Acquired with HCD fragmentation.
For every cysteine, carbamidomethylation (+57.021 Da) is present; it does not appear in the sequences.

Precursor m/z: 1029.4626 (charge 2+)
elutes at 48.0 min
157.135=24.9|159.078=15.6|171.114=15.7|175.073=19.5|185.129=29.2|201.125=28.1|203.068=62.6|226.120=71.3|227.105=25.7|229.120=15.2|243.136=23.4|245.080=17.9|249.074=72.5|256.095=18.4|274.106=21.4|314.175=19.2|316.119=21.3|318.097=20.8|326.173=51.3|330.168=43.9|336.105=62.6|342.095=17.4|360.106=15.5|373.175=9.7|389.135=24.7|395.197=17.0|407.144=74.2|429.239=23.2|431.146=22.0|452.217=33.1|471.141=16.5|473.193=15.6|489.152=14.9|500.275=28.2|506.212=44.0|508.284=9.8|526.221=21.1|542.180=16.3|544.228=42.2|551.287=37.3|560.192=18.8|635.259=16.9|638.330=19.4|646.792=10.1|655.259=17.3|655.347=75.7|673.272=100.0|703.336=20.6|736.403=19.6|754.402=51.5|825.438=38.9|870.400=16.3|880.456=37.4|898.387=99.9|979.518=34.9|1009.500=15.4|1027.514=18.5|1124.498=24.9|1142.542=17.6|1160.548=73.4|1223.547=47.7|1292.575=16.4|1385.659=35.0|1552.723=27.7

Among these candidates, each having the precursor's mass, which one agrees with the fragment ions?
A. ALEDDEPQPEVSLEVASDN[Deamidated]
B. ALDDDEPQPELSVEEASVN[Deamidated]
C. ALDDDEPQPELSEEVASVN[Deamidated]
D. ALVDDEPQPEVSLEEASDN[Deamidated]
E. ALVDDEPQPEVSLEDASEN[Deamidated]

Answer: A

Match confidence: 99%
Interpreted peaks: 249.074 = y2+ | 336.105 = y3+ | 407.144 = y4+ | 506.212 = y5+ | 635.259 = y6+ | 1160.548 = y11+ | 1385.659 = y13+ | 185.129 = b2+ | 314.175 = b3+ | 544.228 = b5+ | 673.272 = b6+ | 898.387 = b8+ | 1124.498 = b10+ | 1223.547 = b11+ | 1552.723 = b14+ | 318.097 = y3-H2O+ | 389.135 = y4-H2O+ | 1142.542 = y11-H2O+ | 526.221 = b5-H2O+ | 655.259 = b6-H2O+ | 1292.575 = b12-H2O+ | 157.135 = a2+ | 159.078 = internal-AS | 171.114 = internal-VA | 175.073 = internal-SD-CO | 201.125 = internal-SL | 203.068 = internal-SD | 226.120 = internal-PQ | 227.105 = internal-EP | 229.120 = internal-EV | 243.136 = internal-LE | 245.080 = internal-ED | 256.095 = internal-ASD-H2O | 274.106 = internal-ASD | 326.173 = internal-PEV | 330.168 = internal-SLE | 342.095 = internal-EDD-H2O | 360.106 = internal-EDD | 373.175 = internal-VASD | 429.239 = internal-EVSL | 452.217 = internal-EPQP | 473.193 = internal-LEDD | 489.152 = internal-EDDE | 551.287 = internal-PQPEV